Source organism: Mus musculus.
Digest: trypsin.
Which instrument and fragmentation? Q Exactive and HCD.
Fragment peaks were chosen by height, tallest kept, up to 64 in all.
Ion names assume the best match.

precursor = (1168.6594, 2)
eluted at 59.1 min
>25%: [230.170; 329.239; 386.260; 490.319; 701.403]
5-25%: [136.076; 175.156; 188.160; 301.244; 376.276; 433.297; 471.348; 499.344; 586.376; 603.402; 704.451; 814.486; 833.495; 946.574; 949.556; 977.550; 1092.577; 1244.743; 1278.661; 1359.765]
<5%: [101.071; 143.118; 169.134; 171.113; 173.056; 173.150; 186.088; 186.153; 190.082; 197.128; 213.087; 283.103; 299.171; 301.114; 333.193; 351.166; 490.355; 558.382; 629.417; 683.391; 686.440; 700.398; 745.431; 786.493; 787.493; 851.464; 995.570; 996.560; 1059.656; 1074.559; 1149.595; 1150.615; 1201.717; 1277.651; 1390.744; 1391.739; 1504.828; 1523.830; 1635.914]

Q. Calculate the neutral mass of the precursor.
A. Using (m/z − 1.00728) × 2, the mass is 2335.304 Da.

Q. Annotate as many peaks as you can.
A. imm Q at 101.071, imm Y at 136.076, internal-GL-CO at 143.118, internal-GL at 171.113, internal-N(+0.98)G at 173.056, internal-GQ at 186.088, cleaved tag at 230.170, internal-GQI at 299.171, internal-N(+0.98)GQ at 301.114, a1 at 301.244, b1 at 329.239, y1 at 376.276, b2 at 386.260, y2 at 433.297, a3 at 471.348, y3 at 490.319, b3 at 499.344, a4 at 558.382, b4 at 586.376, y4 at 603.402, b5-H2O at 683.391, y5-H2O at 686.440, b5 at 701.403, y5 at 704.451, a6 at 786.493, b6 at 814.486, y6 at 833.495, y7 at 946.574, a7 at 949.556, b7 at 977.550, y8 at 1059.656, b8-H2O at 1074.559, b8 at 1092.577, b9 at 1149.595, y10 at 1244.743, b10 at 1277.651, b10 isotope at 1278.661, y11 at 1359.765, b11 at 1390.744, b11 isotope at 1391.739, y12-H2O at 1504.828, y13 at 1635.914

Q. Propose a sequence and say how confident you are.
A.
1. (+229.16)-VGLSDLYN(+0.98)GQILETIGGK(+229.16) - 99%

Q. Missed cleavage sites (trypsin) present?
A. No missed cleavages.